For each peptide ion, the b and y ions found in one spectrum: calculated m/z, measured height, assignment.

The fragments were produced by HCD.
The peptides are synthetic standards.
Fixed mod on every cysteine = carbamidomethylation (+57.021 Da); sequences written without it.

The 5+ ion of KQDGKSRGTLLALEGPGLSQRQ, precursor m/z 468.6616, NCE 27
147.076	12	y1
259.638	10	y4++
303.178	8	y2
316.180	3	y5++
320.174	1	b9+++
372.188	8	b3
393.217	23	y7++
395.563	4	b11+++
419.242	9	b12+++
421.728	9	y8++
431.236	24	y3
456.937	7	b13+++
499.951	7	b14+++
518.268	100	y4
518.958	22	b15+++
536.299	13	b10++
551.309	3	b16+++
557.304	1	b5
570.316	7	b17+++
578.309	2	y11++
592.841	18	b11++
628.359	87	b12++
631.352	18	y5
684.902	33	b13++
688.374	32	y6
741.917	2	y14++
749.423	12	b14++
770.428	2	y15++
777.934	36	b15++
785.426	4	y7
842.448	4	y8
854.971	7	b17++

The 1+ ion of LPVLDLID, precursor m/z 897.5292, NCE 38
134.045	1	y1
211.144	36	b2
247.129	4	y2
310.213	67	b3
423.297	14	b4
538.324	100	b5
651.408	35	b6
764.492	3	b7
784.445	3	y7

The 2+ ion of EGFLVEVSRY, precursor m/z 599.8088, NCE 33
182.081	5	y1
187.071	15	b2
334.140	31	b3
338.182	4	y2
425.214	16	y3
447.224	6	b4
524.283	27	y4
546.292	1	b5
653.325	100	y5
752.394	87	y6
865.478	39	y7
1012.546	4	y8
1069.568	3	y9

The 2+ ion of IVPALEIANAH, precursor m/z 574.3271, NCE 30
156.077	12	y1
213.160	13	b2
227.114	3	y2
310.213	1	b3
341.157	5	y3
384.206	1	y7++
412.194	12	y4
468.251	100	y9++
517.785	2	y10++
525.278	13	y5
654.321	14	y6
767.405	26	y7
838.442	14	y8
935.495	27	y9
1034.563	2	y10

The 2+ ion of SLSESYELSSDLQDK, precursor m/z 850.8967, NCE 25
147.113	6	y1
201.123	30	b2
262.140	17	y2
288.155	16	b3
390.198	13	y3
417.198	10	b4
503.282	18	y4
504.230	10	b5
618.309	11	y5
667.293	3	b6
705.341	42	y6
707.323	4	y12++
750.839	16	y13++
792.373	100	y7
796.336	15	b7
905.457	64	y8
909.420	11	b8
1034.500	79	y9
1197.563	46	y10
1284.595	73	y11
1311.595	4	b12
1413.638	22	y12
1500.670	43	y13